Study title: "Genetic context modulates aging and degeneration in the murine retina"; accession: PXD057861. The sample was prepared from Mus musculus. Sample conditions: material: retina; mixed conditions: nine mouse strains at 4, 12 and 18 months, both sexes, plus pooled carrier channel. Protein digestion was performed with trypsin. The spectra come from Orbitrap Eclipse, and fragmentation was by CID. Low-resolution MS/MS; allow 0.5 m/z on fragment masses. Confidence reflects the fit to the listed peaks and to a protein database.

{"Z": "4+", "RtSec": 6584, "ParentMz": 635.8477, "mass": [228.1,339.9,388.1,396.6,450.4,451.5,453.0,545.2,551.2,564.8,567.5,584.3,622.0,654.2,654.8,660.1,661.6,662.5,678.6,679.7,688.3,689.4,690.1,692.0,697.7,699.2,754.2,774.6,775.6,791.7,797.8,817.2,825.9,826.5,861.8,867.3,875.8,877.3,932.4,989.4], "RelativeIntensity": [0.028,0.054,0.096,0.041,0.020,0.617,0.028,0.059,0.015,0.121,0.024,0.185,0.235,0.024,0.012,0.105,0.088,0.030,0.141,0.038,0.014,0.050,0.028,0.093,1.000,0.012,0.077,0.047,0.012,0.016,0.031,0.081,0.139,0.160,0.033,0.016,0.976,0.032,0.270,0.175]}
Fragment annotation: y1 +K[+304.2071] = 451.5 | y2 +L = 564.8 | y3 +N = 678.6 | y3(2+) = 339.9 | y4 +I = 791.7 | y4(2+) = 396.6 | b7(2+) = 567.5 | b10(2+) +MIE = 754.2 | b11(2+) +S = 797.8 | b12(2+) +G = 825.9 | b13(2+) +V = 875.8 | b14(2+) +I = 932.4 | b15(2+) +N = 989.4 | y3-NH3 = 661.6 | y4-NH3 = 774.6 | b12-H2O(2+) = 817.2 | y3-NH3 M+1 = 662.5 | y3 M+1 = 679.7 | y4-NH3 M+1 = 775.6
Candidates, best first:
1) [+304.2071]-GNDLYHEMIESGVINLK[+304.2071] (prob. 0.99)
Elemental formula: C100[13C]14H184N24[15N]4O34S; Precursor error: +0.6 ppm; Taxon: Mus musculus; Observed mass: 2539.362 Da; Specificity: one end was not made by the enzyme